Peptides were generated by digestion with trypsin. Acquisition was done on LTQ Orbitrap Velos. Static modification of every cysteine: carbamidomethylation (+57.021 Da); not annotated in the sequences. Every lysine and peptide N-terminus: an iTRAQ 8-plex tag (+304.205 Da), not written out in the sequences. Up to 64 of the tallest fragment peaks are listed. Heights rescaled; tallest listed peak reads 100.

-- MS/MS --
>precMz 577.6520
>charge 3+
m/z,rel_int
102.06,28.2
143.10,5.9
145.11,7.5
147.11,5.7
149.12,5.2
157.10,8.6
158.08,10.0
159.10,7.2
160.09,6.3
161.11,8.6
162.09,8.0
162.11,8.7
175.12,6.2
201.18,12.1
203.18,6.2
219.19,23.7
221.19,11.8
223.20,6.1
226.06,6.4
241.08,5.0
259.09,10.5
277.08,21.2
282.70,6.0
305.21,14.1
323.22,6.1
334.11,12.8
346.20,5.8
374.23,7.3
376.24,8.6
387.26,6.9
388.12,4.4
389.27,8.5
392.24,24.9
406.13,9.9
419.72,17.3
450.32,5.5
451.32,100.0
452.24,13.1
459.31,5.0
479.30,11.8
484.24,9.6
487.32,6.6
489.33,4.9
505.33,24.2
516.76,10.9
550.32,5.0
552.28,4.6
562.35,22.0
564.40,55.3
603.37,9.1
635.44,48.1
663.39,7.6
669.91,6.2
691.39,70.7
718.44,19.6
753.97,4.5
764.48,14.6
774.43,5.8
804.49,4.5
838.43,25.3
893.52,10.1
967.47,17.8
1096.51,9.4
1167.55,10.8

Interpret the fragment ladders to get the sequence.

With m/z 577.6520 and charge 3+, the precursor has a neutral mass of 1729.934 Da.

y series (read from the C-terminus; start 19.018, water plus a proton):
y1 451.32: +432.30 = K(+304.21)
y2 564.40: +113.08 = L/I
y3 635.44: +71.04 = A
y4 764.48: +129.04 = E
y5 893.52: +129.04 = E
Subtract the last y ion from the whole peptide (MH+): 837.42 = an unassigned stretch

b series from the N-terminal end, starting value H+ (1.007):
b1 392.24: +391.23 = S with the terminal +304.21
b2 505.33: +113.09 = L/I
b3 562.35: +57.02 = G
b4 691.39: +129.04 = E
b5 838.43: +147.04 = M(+15.99)
b6 967.47: +129.04 = E
b7 1096.51: +129.04 = E
b8 1167.55: +71.04 = A
MH+ minus water minus the last b ion: 545.38 = maybe K(+304.21) + L/I; order not shown

matched_peptide = SLGEM[+15.9949]EEALK; calculated_mass = 1729.938 Da. Telling L from I takes more than these masses.

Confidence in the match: 99%
Fragment annotation: 102.06 = immonium E | 241.08 = EE-H2O internal | 259.09 = EE internal | 277.08 = EM[+15.9949] internal | 282.70 = y2++ | 305.21 = tag ion | 334.11 = GEM[+15.9949] internal | 374.23 = y4-NH3++ | 392.24 = b1 | 406.13 = EM[+15.9949]E internal | 451.32 = y1 | 487.32 = b2-H2O | 505.33 = b2 | 562.35 = b3 | 564.40 = y2 | 635.44 = y3 | 663.39 = a4 | 691.39 = b4 | 764.48 = y4 | 774.43 = b5-CH4SO | 838.43 = b5 | 893.52 = y5 | 967.47 = b6 | 1096.51 = b7 | 1167.55 = b8